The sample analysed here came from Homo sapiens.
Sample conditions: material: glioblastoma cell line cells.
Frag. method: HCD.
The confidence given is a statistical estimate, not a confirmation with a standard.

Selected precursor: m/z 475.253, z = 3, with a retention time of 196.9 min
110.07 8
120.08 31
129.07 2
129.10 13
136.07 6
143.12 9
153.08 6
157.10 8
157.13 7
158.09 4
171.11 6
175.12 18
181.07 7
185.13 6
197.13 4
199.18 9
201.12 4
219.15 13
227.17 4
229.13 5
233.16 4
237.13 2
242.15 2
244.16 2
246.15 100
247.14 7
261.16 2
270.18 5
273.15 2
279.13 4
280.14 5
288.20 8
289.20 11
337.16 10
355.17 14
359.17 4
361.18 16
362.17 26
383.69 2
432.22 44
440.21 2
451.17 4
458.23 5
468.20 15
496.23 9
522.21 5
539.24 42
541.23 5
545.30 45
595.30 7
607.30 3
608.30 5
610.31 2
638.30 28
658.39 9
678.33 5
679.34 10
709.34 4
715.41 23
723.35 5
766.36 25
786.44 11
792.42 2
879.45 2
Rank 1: [Carbamyl]-HVGMAVAGLLADAR (confidence 0.99)
Monoisotopic mass: 1422.7402 Da | Explained intensity: 73% | Bonds covered: 13 of 13 | Protein: Proteasome subunit alpha type-3 (PSMA3, P25788) | Residues: 73-86 | Organism: Homo sapiens | Neutral mass: 1422.737 Da
Fragment assignments:
110.07 8 imm(H)
120.08 31 none
129.07 2 internal-AG
129.10 13 internal-VG-CO
136.07 6 none
143.12 9 internal-AV-CO
153.08 6 a1
157.10 8 internal-VG
157.13 7 internal-LA-CO
158.09 4 y1-NH3
171.11 6 internal-AV
175.12 18 y1
181.07 7 b1
185.13 6 internal-LA
197.13 4 none
199.18 9 internal-LL-CO
201.12 4 none
219.15 13 none
227.17 4 internal-LL
229.13 5 y2-NH3
233.16 4 none
237.13 2 none
242.15 2 internal-AVA
244.16 2 none
246.15 100 y2
247.14 7 none
261.16 2 none
270.18 5 none
273.15 2 y5^2
279.13 4 none
280.14 5 b2
288.20 8 none
289.20 11 none
337.16 10 b3
355.17 14 b7^2
359.17 4 internal-VGMA
361.18 16 y3
362.17 26 none
383.69 2 b8^2
432.22 44 y4
440.21 2 a4
451.17 4 none
458.23 5 none
468.20 15 b4
496.23 9 none
522.21 5 none
539.24 42 b5
541.23 5 none
545.30 45 y5
595.30 7 none
607.30 3 none
608.30 5 none
610.31 2 a6
638.30 28 b6
658.39 9 y6
678.33 5 none
679.34 10 none
709.34 4 b7
715.41 23 y7
723.35 5 none
766.36 25 b8
786.44 11 y8
792.42 2 none
879.45 2 b9